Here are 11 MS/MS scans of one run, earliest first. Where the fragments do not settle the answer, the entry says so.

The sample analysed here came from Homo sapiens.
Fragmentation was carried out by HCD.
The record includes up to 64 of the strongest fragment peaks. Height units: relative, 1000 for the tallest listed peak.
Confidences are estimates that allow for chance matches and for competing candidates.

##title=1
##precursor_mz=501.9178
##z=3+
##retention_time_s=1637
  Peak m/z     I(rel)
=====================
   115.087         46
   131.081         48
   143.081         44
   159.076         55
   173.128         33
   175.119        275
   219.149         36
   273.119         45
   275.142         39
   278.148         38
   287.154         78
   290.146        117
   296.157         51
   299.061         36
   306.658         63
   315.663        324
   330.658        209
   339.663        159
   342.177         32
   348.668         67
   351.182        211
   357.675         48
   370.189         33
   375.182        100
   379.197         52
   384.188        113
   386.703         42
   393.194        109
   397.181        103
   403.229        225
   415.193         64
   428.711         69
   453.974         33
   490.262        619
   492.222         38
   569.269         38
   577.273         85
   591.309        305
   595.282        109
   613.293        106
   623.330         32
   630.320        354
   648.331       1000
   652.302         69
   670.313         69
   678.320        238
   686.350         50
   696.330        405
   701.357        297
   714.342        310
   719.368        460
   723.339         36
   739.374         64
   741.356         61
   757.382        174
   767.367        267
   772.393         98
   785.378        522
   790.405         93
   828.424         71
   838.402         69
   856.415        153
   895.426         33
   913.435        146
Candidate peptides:
* EERPTTAAGTSLDR (prob. 99%)
Cleavages seen: 11 of 13
Peak annotations: 175.119 [y1], 290.146 [y2], 403.229 [y3], 490.262 [y4], 591.309 [y5], 296.157 [y5++], 648.331 [y6], 719.368 [y7], 790.405 [y8], 623.330 [y12++], 415.193 [b3], 613.293 [b5], 714.342 [b6], 357.675 [b6++], 785.378 [b7], 393.194 [b7++], 856.415 [b8], 428.711 [b8++], 913.435 [b9], 273.119 [y2-NH3], 287.154 [y5-H2O++], 630.320 [y6-H2O], 315.663 [y6-H2O++], 701.357 [y7-H2O], 351.182 [y7-H2O++], 772.393 [y8-H2O], 386.703 [y8-H2O++], 397.181 [b3-H2O], 595.282 [b5-H2O], 696.330 [b6-H2O], 348.668 [b6-H2O++], 767.367 [b7-H2O], 384.188 [b7-H2O++], 838.402 [b8-H2O], 895.426 [b9-H2O], 686.350 [a6], 757.382 [a7], 828.424 [a8], 115.087 [int. AA-CO], 131.081 [int. GT-CO], 143.081 [int. AA], 159.076 [int. GT]

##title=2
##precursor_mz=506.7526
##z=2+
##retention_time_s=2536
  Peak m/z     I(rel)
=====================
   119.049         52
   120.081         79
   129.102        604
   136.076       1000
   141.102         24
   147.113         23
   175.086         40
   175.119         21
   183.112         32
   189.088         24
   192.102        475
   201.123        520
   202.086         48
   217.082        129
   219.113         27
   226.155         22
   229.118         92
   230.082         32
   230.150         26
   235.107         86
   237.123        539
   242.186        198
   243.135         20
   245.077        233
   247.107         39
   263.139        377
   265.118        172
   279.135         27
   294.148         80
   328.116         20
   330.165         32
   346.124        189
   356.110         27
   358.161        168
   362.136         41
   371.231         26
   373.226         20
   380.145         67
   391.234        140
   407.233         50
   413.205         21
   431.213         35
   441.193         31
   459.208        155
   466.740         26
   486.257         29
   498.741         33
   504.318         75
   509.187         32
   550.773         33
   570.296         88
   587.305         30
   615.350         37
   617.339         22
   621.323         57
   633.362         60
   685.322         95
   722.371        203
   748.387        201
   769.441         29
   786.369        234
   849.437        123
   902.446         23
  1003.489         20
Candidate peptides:
* YTDQ[+0.9840]LKPF (prob. 99%)
Cleavages seen: 6 of 7
Peak annotations: 263.139 [y2], 391.234 [y3], 504.318 [y4], 633.362 [y5], 748.387 [y6], 849.437 [y7], 265.118 [b2], 380.145 [b3], 509.187 [b4], 373.226 [y3-H2O], 247.107 [b2-H2O], 362.136 [b3-H2O], 237.123 [a2], 328.116 [int. TDQ[+0.9840]-H2O], 346.124 [int. TDQ[+0.9840]], 358.161 [int. DQ[+0.9840]L], 371.231 [int. Q[+0.9840]LK], 459.208 [int. TDQ[+0.9840]L], 486.257 [int. DQ[+0.9840]LK], 120.081 [immonium F], 136.076 [immonium Y]

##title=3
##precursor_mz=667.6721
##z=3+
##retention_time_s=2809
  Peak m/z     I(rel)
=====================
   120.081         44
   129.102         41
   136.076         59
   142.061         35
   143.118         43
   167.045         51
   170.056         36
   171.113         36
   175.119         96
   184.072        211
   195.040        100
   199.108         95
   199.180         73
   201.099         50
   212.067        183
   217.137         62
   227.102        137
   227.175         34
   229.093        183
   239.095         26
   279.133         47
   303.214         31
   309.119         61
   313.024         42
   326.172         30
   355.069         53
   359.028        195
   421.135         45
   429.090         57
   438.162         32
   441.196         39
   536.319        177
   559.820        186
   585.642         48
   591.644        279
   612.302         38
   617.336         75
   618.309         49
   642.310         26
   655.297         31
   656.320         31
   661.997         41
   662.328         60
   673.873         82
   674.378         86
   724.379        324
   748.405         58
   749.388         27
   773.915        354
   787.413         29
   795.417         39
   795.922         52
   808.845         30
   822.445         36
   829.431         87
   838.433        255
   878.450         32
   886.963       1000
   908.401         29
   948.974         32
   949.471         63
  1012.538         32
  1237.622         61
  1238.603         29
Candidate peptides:
* NNPEVDVDITRPDTFIR (prob. 99%)
Cleavages seen: 9 of 16
Peak annotations: 175.119 [y1], 536.319 [y4], 748.405 [y6], 559.820 [y9++], 617.336 [y10++], 724.379 [y12++], 773.915 [y13++], 838.433 [y14++], 886.963 [y15++], 591.644 [y15+++], 229.093 [b2], 829.431 [y14-H2O++], 878.450 [y15-NH3++], 212.067 [b2-NH3], 309.119 [b3-NH3], 438.162 [b4-NH3], 618.309 [b11-H2O++], 201.099 [a2], 661.997 [parent-NH3+++], 199.108 [int. PE-CO], 227.102 [int. PE], 326.172 [int. PEV], 441.196 [int. PEVD], 655.297 [int. PEVDVD], 120.081 [immonium F], 662.328 [parent-NH3+++ 13C]

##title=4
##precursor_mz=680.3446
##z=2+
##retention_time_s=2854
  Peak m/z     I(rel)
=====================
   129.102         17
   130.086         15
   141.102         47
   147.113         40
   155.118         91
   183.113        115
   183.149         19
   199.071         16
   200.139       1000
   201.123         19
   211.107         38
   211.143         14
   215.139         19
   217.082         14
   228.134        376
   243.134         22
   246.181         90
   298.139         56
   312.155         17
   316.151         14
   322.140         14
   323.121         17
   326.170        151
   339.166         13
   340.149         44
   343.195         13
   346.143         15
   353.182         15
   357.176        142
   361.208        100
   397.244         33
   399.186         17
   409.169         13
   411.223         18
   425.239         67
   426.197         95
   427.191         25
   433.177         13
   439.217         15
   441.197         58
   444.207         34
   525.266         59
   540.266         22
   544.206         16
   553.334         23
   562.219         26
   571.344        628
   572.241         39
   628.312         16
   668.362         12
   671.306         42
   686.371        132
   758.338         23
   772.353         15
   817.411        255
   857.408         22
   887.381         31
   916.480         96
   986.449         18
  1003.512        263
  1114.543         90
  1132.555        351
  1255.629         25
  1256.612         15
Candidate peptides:
* NIESVMDPIDVK (prob. 99%)
Cleavages seen: 9 of 11
Peak annotations: 147.113 [y1], 246.181 [y2], 361.208 [y3], 571.344 [y5], 686.371 [y6], 817.411 [y7], 916.480 [y8], 1003.512 [y9], 1132.555 [y10], 228.134 [b2], 357.176 [b3], 444.207 [b4], 129.102 [y1-H2O], 130.086 [y1-NH3], 343.195 [y3-H2O], 553.334 [y5-H2O], 668.362 [y6-H2O], 1114.543 [y10-H2O], 211.107 [b2-NH3], 339.166 [b3-H2O], 340.149 [b3-NH3], 426.197 [b4-H2O], 525.266 [b5-H2O], 200.139 [a2], 183.149 [int. PI-CO], 199.071 [int. ES-H2O], 211.143 [int. PI], 215.139 [int. IE-CO], 217.082 [int. ES], 243.134 [int. IE], 298.139 [int. ESV-H2O], 316.151 [int. ESV], 326.170 [int. DPI], 346.143 [int. VMD], 425.239 [int. PIDV], 433.177 [int. SVMD], 441.197 [int. DPID]

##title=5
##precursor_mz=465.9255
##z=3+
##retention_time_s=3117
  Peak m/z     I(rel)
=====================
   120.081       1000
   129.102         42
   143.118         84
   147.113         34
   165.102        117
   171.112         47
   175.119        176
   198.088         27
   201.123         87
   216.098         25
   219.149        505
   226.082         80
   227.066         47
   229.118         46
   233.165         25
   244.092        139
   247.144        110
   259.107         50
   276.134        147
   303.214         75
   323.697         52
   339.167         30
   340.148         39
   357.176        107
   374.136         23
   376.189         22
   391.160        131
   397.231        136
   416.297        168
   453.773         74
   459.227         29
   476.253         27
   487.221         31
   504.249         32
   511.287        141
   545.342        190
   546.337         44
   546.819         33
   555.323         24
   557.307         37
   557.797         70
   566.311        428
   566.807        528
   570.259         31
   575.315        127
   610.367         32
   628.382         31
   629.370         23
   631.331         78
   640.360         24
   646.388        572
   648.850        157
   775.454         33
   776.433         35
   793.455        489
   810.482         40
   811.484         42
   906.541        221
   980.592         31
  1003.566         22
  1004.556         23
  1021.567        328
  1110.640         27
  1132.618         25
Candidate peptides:
* VFQDLFTELKR (prob. 99%)
Cleavages seen: 10 of 10
Peak annotations: 175.119 [y1], 303.214 [y2], 416.297 [y3], 545.342 [y4], 646.388 [y5], 323.697 [y5++], 793.455 [y6], 397.231 [y6++], 906.541 [y7], 453.773 [y7++], 1021.567 [y8], 511.287 [y8++], 575.315 [y9++], 648.850 [y10++], 247.144 [b2], 628.382 [y5-H2O], 776.433 [y6-NH3], 566.311 [y9-H2O++], 566.807 [y9-NH3++], 219.149 [a2], 201.123 [int. DL-CO], 216.098 [int. QD-CO], 229.118 [int. DL], 244.092 [int. QD], 276.134 [int. FQ], 357.176 [int. QDL], 391.160 [int. FQD], 120.081 [immonium F]

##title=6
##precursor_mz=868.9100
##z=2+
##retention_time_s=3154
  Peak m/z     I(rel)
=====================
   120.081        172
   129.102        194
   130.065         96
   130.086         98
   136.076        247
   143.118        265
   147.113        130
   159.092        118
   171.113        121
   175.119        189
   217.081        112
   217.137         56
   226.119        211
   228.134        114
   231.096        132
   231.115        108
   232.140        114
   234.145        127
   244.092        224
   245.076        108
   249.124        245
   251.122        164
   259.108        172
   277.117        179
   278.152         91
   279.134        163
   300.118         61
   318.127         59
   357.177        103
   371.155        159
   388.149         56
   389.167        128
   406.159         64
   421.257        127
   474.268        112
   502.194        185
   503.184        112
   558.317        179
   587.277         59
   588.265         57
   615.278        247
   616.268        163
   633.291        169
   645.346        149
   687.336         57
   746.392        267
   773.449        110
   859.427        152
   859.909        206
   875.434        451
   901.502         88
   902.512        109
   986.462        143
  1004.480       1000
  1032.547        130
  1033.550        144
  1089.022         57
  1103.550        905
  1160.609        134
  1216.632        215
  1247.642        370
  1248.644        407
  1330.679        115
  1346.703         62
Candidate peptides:
* EFENLVEETSHFVR via the M+1 peak (prob. 90%)
Cleavages seen: 11 of 13
Peak annotations: 175.119 [y1], 421.257 [y3], 558.317 [y4], 645.346 [y5], 746.392 [y6], 875.434 [y7], 1004.480 [y8], 1103.550 [y9], 1216.632 [y10], 1330.679 [y11], 277.117 [b2], 406.159 [b3], 633.291 [b5], 986.462 [y8-H2O], 259.108 [b2-H2O], 388.149 [b3-H2O], 502.194 [b4-H2O], 503.184 [b4-NH3], 615.278 [b5-H2O], 616.268 [b5-NH3], 249.124 [a2], 859.427 [parent-H2O++], 859.909 [parent-NH3++], 228.134 [int. NL], 231.096 [int. ET], 244.092 [int. EN], 300.118 [int. ETS-H2O], 318.127 [int. ETS], 357.177 [int. ENL], 120.081 [immonium F]

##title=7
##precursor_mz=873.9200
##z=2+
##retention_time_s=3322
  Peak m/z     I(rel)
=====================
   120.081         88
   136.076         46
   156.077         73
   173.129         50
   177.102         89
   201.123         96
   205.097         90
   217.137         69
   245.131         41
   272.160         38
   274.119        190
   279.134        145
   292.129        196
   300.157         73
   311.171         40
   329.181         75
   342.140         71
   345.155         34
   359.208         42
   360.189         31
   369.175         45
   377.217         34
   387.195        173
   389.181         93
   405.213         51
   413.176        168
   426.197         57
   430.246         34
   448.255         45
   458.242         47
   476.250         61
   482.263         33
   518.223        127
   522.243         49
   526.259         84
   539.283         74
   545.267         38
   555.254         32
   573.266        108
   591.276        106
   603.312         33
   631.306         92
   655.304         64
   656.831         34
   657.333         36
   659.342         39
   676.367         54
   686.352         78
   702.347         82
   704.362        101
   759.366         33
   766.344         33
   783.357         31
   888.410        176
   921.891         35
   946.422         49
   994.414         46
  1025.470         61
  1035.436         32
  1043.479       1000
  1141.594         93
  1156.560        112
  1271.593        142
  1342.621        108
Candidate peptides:
* GFSLADIPYQEIAGEH (prob. 99%)
Cleavages seen: 13 of 15
Peak annotations: 156.077 [y1], 342.140 [y3], 413.176 [y4], 526.259 [y5], 655.304 [y6], 783.357 [y7], 946.422 [y8], 1043.479 [y9], 522.243 [y9++], 1156.560 [y10], 1271.593 [y11], 1342.621 [y12], 205.097 [b2], 292.129 [b3], 405.213 [b4], 476.250 [b5], 591.276 [b6], 704.362 [b7], 1025.470 [y9-H2O], 274.119 [b3-H2O], 458.242 [b5-H2O], 573.266 [b6-H2O], 686.352 [b7-H2O], 177.102 [a2], 377.217 [a4], 448.255 [a5], 676.367 [a7], 173.129 [int. SL-CO], 201.123 [int. SL], 272.160 [int. SLA], 300.157 [int. LAD], 389.181 [int. PYQ], 518.223 [int. PYQE], 631.306 [int. PYQEI], 702.347 [int. PYQEIA], 120.081 [immonium F], 136.076 [immonium Y]

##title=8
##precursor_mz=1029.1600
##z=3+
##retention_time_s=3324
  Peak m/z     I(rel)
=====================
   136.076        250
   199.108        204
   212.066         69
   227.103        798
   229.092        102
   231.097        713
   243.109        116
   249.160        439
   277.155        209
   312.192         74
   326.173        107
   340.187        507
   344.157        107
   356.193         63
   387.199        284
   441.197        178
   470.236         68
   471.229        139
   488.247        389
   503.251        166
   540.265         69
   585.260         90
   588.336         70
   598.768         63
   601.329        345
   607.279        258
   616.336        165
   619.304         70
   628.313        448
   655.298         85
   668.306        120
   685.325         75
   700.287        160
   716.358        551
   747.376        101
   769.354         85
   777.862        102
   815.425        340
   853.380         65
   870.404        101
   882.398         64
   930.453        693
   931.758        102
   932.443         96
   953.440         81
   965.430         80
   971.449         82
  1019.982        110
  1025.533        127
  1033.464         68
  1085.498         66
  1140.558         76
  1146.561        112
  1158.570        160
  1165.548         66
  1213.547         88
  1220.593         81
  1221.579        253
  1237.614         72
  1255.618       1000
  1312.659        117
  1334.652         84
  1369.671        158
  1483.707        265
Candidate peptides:
* YLPEIMNDGLTNQINNPEVDVDITRPD (prob. 99%)
Cleavages seen: 17 of 26
Peak annotations: 231.097 [y2], 387.199 [y3], 488.247 [y4], 601.329 [y5], 716.358 [y6], 815.425 [y7], 930.453 [y8], 1158.570 [y10], 1255.618 [y11], 628.313 [y11++], 1369.671 [y12], 685.325 [y12++], 1483.707 [y13], 277.155 [b2], 503.251 [b4], 616.336 [b5], 747.376 [b6], 1033.464 [b9], 1146.561 [b10], 470.236 [y4-H2O], 1140.558 [y10-H2O], 1237.614 [y11-H2O], 619.304 [y11-H2O++], 356.193 [b3-H2O], 249.160 [a2], 588.336 [a5], 199.108 [int. PE-CO], 227.103 [int. PE], 229.092 [int. NN], 243.109 [int. NQ], 326.173 [int. PEV], 340.187 [int. LPE], 344.157 [int. TNQ], 441.197 [int. PEVD], 471.229 [int. PEIM], 540.265 [int. PEVDV], 655.298 [int. PEVDVD], 136.076 [immonium Y]

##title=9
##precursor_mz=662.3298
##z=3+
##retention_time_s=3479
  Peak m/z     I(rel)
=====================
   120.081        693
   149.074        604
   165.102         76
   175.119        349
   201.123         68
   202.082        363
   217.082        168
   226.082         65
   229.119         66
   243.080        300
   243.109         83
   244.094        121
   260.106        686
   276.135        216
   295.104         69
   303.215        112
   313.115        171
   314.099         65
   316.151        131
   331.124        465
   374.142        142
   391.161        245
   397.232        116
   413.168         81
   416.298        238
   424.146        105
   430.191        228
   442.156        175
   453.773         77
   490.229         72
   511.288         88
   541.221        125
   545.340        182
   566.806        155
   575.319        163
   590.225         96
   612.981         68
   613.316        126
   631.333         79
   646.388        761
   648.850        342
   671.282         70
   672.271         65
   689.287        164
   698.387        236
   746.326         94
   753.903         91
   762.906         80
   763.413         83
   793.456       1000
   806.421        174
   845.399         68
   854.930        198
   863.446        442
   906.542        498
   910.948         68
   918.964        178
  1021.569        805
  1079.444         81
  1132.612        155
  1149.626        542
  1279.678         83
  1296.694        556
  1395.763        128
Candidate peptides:
* MQNSEVFQDLFTELKR (prob. 99%)
Cleavages seen: 14 of 15
Peak annotations: 175.119 [y1], 303.215 [y2], 416.298 [y3], 545.340 [y4], 646.388 [y5], 793.456 [y6], 397.232 [y6++], 906.542 [y7], 453.773 [y7++], 1021.569 [y8], 511.288 [y8++], 1149.626 [y9], 575.319 [y9++], 1296.694 [y10], 648.850 [y10++], 1395.763 [y11], 698.387 [y11++], 762.906 [y12++], 806.421 [y13++], 863.446 [y14++], 260.106 [b2], 590.225 [b5], 689.287 [b6], 1079.444 [b9], 566.806 [y9-NH3++], 1279.678 [y10-NH3], 753.903 [y12-H2O++], 854.930 [y14-NH3++], 918.964 [y15-NH3++], 243.080 [b2-NH3], 671.282 [b6-H2O], 672.271 [b6-NH3], 201.123 [int. EV-CO], 202.082 [int. NS], 217.082 [int. SE], 229.119 [int. EV], 243.109 [int. QN], 244.094 [int. QD], 276.135 [int. FQ], 313.115 [int. NSE-H2O], 316.151 [int. SEV], 331.124 [int. NSE], 391.161 [int. FQD], 430.191 [int. NSEV], 490.229 [int. VFQD], 120.081 [immonium F], 763.413 [y12++ 13C]

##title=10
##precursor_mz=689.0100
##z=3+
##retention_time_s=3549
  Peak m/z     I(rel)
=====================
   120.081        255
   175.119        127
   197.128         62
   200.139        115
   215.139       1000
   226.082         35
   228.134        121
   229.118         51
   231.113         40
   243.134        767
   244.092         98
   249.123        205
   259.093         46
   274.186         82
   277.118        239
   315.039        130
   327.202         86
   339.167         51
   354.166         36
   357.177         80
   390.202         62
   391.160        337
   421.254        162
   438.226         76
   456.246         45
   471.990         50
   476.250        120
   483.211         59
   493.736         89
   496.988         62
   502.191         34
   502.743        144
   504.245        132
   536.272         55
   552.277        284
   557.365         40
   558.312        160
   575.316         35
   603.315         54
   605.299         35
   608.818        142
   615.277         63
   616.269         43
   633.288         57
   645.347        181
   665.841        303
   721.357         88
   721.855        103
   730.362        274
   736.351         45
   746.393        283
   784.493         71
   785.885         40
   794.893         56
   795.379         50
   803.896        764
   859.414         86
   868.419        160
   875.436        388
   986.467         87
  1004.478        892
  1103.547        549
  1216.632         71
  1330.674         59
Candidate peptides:
* SKLEFENLVEETSHFVR via the M+1 peak (prob. 90%)
Cleavages seen: 14 of 16
Peak annotations: 175.119 [y1], 274.186 [y2], 421.254 [y3], 558.312 [y4], 645.347 [y5], 746.393 [y6], 875.436 [y7], 438.226 [y7++], 1004.478 [y8], 502.743 [y8++], 1103.547 [y9], 552.277 [y9++], 1216.632 [y10], 608.818 [y10++], 1330.674 [y11], 665.841 [y11++], 730.362 [y12++], 803.896 [y13++], 868.419 [y14++], 986.467 [y8-H2O], 493.736 [y8-H2O++], 721.357 [y12-H2O++], 721.855 [y12-NH3++], 794.893 [y13-H2O++], 795.379 [y13-NH3++], 859.414 [y14-H2O++], 200.139 [int. NL-CO], 215.139 [int. LE-CO], 226.082 [int. EN-H2O], 228.134 [int. NL], 229.118 [int. VE], 243.134 [int. LE], 244.092 [int. EN], 249.123 [int. EF-CO], 259.093 [int. EE], 277.118 [int. EF], 327.202 [int. NLV], 339.167 [int. ENL-H2O], 357.177 [int. ENL], 390.202 [int. LEF], 391.160 [int. FEN], 456.246 [int. ENLV], 504.245 [int. FENL], 120.081 [immonium F]

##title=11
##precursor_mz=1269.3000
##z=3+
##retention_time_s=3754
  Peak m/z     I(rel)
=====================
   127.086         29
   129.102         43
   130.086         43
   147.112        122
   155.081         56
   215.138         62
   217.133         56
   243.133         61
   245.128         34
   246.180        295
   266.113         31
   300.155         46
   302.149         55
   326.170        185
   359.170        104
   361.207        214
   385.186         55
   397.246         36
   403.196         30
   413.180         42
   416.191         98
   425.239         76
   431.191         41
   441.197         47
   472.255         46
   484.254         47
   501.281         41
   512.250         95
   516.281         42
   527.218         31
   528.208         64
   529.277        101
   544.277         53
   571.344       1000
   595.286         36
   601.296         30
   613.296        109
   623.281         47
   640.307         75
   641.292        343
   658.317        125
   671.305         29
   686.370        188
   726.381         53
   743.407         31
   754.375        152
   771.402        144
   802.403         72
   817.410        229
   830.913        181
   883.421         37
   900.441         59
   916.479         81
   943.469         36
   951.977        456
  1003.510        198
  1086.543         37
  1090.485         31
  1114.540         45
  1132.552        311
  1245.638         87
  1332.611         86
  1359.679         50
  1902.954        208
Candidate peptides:
* TEWN[+0.9840]LFIDAMLLVAERLEGPFNIESVMDPIDVK (prob. 75%)
* TEWNLFIDAMLLVAERLEGPFNIESVMDPIDVK via the M+1 peak (prob. 15%)
Peak annotations, taking the likeliest candidate: 147.112 [y1], 246.180 [y2], 361.207 [y3], 571.344 [y5], 686.370 [y6], 817.410 [y7], 916.479 [y8], 1003.510 [y9], 1132.552 [y10], 1245.638 [y11], 1359.679 [y12], 802.403 [y14++], 830.913 [y15++], 1902.954 [y17], 951.977 [y17++], 129.102 [y1-H2O], 130.086 [y1-NH3], 1114.540 [y10-H2O], 943.469 [b16-H2O++], 127.086 [int. GP-CO], 155.081 [int. GP], 215.138 [int. LE-CO], 217.133 [int. PF-CO], 243.133 [int. LE], 245.128 [int. PF], 300.155 [int. IDA], 302.149 [int. GPF], 326.170 [int. DPI], 359.170 [int. PFN], 416.191 [int. GPFN], 425.239 [int. PIDV], 431.191 [int. IDAM], 441.197 [int. DPID], 472.255 [int. PFNI], 601.296 [int. PFNIE]